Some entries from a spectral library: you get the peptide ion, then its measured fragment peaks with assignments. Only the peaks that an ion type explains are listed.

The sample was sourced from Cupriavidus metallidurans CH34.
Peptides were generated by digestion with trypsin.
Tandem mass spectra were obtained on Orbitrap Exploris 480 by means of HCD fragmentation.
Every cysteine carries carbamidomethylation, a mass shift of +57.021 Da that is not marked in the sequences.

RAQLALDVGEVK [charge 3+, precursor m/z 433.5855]
147.112	32	y1
157.096	5	int. VG
157.134	15	int. LA-CO
159.077	6	int. GE-CO
178.606	9	b3(2+)
185.128	9	int. LA
187.072	22	int. GE
187.107	23	int. DV-CO
201.123	16	int. LD-CO
215.102	17	int. DV
228.144	9	b2
229.118	13	int. LD
235.147	7	b4(2+)
246.181	43	y2
272.125	9	int. DVG
286.138	22	int. VGE
300.155	5	int. ALD
328.209	9	a3
356.204	86	b3
401.165	20	int. DVGE
441.292	52	a4
469.288	100	b4
512.330	42	a5
523.296	7	b5-NH3
531.314	44	y5
540.325	91	b5
625.414	9	a6
628.336	5	y6-H2O
646.340	50	y6
653.409	10	b6
741.408	5	y7-H2O
759.422	25	y7
768.434	29	b7
Probability correct: 0.99

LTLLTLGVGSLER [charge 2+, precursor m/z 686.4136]
175.118	51	y1
187.142	35	a2
197.128	55	b2-H2O
215.139	53	b2
310.212	78	b3-H2O
328.222	17	b3
487.250	16	y4-NH3
504.277	41	y4
561.298	31	y5
660.365	17	y6
717.388	96	y7
830.477	56	y8
931.521	100	y9
1044.597	37	y10
Probability correct: 0.99